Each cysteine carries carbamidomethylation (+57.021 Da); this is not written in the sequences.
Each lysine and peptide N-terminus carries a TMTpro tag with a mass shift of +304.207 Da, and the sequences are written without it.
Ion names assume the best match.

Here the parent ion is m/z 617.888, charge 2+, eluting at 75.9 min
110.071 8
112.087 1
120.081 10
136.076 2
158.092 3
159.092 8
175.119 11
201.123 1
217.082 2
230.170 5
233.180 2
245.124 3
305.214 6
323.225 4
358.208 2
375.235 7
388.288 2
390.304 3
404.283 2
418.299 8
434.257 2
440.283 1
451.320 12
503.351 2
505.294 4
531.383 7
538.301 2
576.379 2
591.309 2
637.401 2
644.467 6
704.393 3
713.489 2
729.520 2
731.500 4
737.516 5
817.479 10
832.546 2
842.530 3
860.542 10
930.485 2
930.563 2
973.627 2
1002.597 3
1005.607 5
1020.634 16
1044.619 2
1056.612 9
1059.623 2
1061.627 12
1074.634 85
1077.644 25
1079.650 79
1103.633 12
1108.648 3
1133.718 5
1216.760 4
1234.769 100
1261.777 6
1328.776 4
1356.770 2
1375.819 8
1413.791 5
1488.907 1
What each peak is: 175.119 = y1, 375.235 = y3, 591.309 = y5, 704.393 = y6, 817.479 = y7, 418.299 = b1, 531.383 = b2, 644.467 = b3, 731.500 = b4, 860.542 = b5, 973.627 = b6, 158.092 = y1-NH3, 245.124 = y2-NH3, 358.208 = y3-NH3, 713.489 = b4-H2O, 842.530 = b5-H2O, 390.304 = a1, 832.546 = a5, 1234.769 = parent, 112.087 = imm R-NH3, 305.214 = cleaved tag
Peptide call: ILLSELSR - 0.80; else LLISELSR - 0.10; else LLLSEISR - 0.10

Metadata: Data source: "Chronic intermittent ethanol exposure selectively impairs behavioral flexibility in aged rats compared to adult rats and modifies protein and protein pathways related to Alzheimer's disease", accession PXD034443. Material from Rattus norvegicus was analysed. The sample: material: hippocampus; time: young adult (8 weeks old at start); tmt mix: ethanol gavage and water gavage rats; fraction: 14. The proteins were cleaved with trypsin. Tandem mass spectra were obtained on Q Exactive HF.